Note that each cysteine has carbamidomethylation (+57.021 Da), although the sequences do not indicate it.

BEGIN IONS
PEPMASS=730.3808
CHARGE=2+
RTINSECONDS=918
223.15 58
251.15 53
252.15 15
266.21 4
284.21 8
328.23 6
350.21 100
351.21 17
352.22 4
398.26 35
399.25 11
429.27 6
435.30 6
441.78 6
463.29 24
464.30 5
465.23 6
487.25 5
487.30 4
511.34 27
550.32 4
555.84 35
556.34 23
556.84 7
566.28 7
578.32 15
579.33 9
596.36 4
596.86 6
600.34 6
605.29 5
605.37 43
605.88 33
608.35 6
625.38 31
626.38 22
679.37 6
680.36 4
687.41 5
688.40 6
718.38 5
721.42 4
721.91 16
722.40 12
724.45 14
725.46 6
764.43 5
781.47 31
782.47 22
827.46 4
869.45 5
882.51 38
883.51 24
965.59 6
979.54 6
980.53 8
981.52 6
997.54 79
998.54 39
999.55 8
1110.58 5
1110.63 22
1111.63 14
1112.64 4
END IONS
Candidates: {"SYVIDTGVNINHK": 0.99}
Mods: none
Precursor mass error: +0.2 ppm
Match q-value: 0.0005
Taxon: Saccharomyces cerevisiae
Stretches of unproven order: S1-Y2, H12-K13
Assignments:
223.15,a2
251.15,b2
266.21,y2-H2O
284.21,y2
350.21,b3
351.21,b3 isotope
398.26,y3
399.25,y3 isotope
435.30,a4
441.78,y8++
463.29,b4
464.30,b4 isotope
511.34,y4
550.32,a5
555.84,y10++
578.32,b5
605.37,y11++
608.35,y5-NH3
625.38,y5
679.37,b6
718.38,b7-H2O
721.42,p-H2O++
724.45,y6
725.46,y6 isotope
764.43,y7-NH3
781.47,y7
882.51,y8
883.51,y8 isotope
979.54,y9-H2O
980.53,y9-NH3
981.52,y9-NH3 isotope
997.54,y9
998.54,y9 isotope
1110.63,y10
1111.63,y10 isotope

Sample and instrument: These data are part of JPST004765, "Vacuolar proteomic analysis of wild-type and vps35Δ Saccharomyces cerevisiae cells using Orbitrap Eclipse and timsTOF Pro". The analysed material came from Saccharomyces cerevisiae. Protein cleavage by trypsin. Fragment m/z values are accurate only to about 0.5.